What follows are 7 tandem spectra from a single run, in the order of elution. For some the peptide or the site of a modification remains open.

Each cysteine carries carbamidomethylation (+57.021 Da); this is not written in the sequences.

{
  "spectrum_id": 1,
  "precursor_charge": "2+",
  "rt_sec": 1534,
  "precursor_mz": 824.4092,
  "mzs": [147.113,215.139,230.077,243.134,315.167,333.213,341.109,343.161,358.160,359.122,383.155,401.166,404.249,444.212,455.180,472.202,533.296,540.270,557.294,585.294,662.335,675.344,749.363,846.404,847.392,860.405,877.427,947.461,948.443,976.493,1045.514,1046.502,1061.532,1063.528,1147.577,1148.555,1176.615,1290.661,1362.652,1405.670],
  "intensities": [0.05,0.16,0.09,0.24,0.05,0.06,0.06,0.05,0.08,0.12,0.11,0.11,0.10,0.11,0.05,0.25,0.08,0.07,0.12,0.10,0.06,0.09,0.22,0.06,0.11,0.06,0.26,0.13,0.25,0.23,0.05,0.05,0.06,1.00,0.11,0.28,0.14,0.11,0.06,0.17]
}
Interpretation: IEDNISVQSEEASVK
Chance of being right: 99%
Backbone bonds with an ion: 12 of 14
Protein: PHP domain protein (ANACAC_02841, B0MH79)
Observed mass: 1646.804 Da
Order taken from the database: I1-E2, S13-V14
Fragment assignments:
147.113	y1
215.139	a2
230.077	DN internal
243.134	b2
315.167	NIS internal
333.213	y3
341.109	EDN-H2O internal
343.161	DNI internal
358.160	b3
359.122	EDN internal
404.249	y4
444.212	a4
455.180	b4-NH3
472.202	b4
533.296	y5
557.294	a5
585.294	b5
662.335	y6
749.363	y7
860.405	y8-NH3
877.427	y8
976.493	y9
1045.514	y10-H2O
1046.502	y10-NH3
1063.528	y10
1176.615	y11
1290.661	y12
1405.670	y13

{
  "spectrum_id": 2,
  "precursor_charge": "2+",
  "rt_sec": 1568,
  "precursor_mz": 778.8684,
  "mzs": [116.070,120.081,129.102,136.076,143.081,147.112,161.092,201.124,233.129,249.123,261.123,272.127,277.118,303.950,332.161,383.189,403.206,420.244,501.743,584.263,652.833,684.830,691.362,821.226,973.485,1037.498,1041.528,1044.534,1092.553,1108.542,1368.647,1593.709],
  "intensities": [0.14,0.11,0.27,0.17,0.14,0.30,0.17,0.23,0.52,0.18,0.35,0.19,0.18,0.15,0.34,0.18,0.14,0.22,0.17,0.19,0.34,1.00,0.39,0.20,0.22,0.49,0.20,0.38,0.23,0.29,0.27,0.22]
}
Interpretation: STPYAAQM(ox)AAETATK
Chance of being right: 90%
Backbone bonds with an ion: 6 of 14
Protein: Small ribosomal subunit protein uS11 (rpsK, B0MGW2)
Observed mass: 1555.722 Da
Order taken from the database: S1-T2, P3-Y4, A6-M8, A9-E11, T12-T14
Fragment assignments:
129.102	y1-H2O
136.076	immonium Y
147.112	y1
161.092	a2
332.161	PYA internal
420.244	y4
684.830	y13²⁺
691.362	y7
1037.498	y10
1044.534	y11-CH4SO
1108.542	y11
1368.647	y13

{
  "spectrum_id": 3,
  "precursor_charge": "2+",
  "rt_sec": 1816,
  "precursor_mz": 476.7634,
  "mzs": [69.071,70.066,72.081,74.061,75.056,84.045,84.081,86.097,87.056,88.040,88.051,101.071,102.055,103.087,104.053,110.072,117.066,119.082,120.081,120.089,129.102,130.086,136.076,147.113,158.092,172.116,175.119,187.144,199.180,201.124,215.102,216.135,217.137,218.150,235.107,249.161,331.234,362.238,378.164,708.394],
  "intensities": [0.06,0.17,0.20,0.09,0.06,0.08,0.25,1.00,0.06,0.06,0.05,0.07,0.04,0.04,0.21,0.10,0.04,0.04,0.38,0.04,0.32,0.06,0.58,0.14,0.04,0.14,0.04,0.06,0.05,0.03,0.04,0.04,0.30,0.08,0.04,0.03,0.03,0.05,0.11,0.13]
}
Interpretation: MIDVYIAK
Chance of being right: 95%
Backbone bonds with an ion: 4 of 7
Protein: Galactose-1-phosphate uridylyltransferase (galT, B0MBH9)
Observed mass: 951.512 Da
Order taken from the database: M1-I2, D3-Y5
Fragment assignments:
72.081	immonium V
84.081	immonium K-NH3
86.097	immonium L/I
88.040	immonium D
104.053	immonium M
129.102	y1-H2O
130.086	y1-NH3
136.076	immonium Y
147.113	y1
201.124	y2-NH3
215.102	DV internal
217.137	a2
218.150	y2
331.234	y3
378.164	DVY internal
708.394	y6

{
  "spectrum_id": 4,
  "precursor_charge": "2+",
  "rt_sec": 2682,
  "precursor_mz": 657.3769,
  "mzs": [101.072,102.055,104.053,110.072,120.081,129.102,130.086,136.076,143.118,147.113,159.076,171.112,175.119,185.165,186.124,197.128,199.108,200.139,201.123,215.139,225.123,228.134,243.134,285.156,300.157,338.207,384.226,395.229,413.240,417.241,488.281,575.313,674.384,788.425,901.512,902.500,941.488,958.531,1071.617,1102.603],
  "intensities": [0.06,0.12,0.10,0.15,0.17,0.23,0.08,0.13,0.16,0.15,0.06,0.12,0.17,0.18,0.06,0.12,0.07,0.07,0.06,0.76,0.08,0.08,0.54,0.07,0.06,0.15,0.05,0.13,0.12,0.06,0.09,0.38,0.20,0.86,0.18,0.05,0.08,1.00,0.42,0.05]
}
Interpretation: EIIGINVSALER
Chance of being right: 99%
Backbone bonds with an ion: 9 of 11
Protein: Large ribosomal subunit protein uL15 (rplO, B0MGV6)
Observed mass: 1312.739 Da
Order taken from the database: E1-I2, L10-E11
Fragment assignments:
102.055	a1
143.118	IG-CO internal
159.076	SA internal
171.112	IG internal
175.119	y1
200.139	IN-CO internal
215.139	a2
225.123	b2-H2O
228.134	IN internal
243.134	b2
285.156	GIN internal
338.207	b3-H2O
384.226	GINV internal
395.229	b4-H2O
413.240	b4
417.241	y3
488.281	y4
575.313	y5
674.384	y6
788.425	y7
901.512	y8
958.531	y9
1071.617	y10

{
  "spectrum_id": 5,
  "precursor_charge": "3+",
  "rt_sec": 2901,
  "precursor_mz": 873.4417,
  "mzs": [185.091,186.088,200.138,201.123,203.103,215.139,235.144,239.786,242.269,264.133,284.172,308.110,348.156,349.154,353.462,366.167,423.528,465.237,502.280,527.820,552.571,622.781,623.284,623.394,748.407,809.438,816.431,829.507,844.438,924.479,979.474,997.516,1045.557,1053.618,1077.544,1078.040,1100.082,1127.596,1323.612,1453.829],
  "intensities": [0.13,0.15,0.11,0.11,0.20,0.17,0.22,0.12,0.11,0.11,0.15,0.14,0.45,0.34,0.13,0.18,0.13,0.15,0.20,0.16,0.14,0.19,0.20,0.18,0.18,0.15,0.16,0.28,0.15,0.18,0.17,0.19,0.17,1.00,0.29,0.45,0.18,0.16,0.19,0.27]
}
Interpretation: TTYVCFTEYDATIPNKLVAFHK
Chance of being right: 90%
Backbone bonds with an ion: 8 of 21
Protein: 2,3-bisphosphoglycerate-independent phosphoglycerate mutase (gpmI, B0MGC9)
Observed mass: 2617.303 Da
Order taken from the database: F6-Y9, D10-I13, P14-V18, A19-F20, H21-K22
Fragment assignments:
185.091	b2-H2O
203.103	b2
284.172	y2
348.156	b3-H2O
366.167	b3
465.237	b4
502.280	y4
997.516	y17²⁺
1053.618	y9
1077.544	y18²⁺
1078.040	y18²⁺ isotope
1453.829	y13

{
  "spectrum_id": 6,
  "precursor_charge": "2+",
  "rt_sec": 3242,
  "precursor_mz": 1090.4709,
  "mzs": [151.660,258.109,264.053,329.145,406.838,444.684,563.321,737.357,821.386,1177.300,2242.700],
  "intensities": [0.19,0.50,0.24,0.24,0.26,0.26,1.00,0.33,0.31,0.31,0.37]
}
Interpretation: DAAAGENFEWTDM(ox)YPTFAK
Chance of being right: 60%
Observed mass: 2178.927 Da
Fragment assignments:
258.109	b3
329.145	b4
563.321	y5

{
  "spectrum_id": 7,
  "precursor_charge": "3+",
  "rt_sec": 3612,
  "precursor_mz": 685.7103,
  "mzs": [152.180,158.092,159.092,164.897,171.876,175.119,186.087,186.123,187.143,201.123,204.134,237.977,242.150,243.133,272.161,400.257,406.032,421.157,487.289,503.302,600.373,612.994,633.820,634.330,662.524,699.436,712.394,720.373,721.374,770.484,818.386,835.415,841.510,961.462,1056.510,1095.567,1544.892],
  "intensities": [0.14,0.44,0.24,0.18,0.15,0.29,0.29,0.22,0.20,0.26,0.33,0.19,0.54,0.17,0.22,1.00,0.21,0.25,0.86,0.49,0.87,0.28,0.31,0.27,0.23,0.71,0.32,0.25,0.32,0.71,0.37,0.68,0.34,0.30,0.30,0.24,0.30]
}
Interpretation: AGILEEVWGTGTAAVISPVGK
Chance of being right: 90%
Backbone bonds with an ion: 9 of 20
Protein: Branched-chain-amino-acid aminotransferase (ilvE, B0M927)
Observed mass: 2054.109 Da
Order taken from the database: A1-I3, L4-V7, W8-T12, P18-V19, G20-K21
Fragment assignments:
159.092	immonium W
186.123	y2-H2O
201.123	IS internal
204.134	y2
242.150	b3
243.133	LE internal
400.257	y4
487.289	y5
600.373	y6
699.436	y7
712.394	b7
770.484	y8
841.510	y9
1095.567	b11-H2O

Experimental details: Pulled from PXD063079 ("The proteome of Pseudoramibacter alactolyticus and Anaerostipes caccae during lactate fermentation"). The study covers Anaerostipes caccae and Pseudoramibacter alactolyticus. Recorded for this sample: material: cells; time: mid-exponential phase. Proteins were proteolysed with trypsin. The instrument in this experiment was Q Exactive; ions were fragmented by HCD.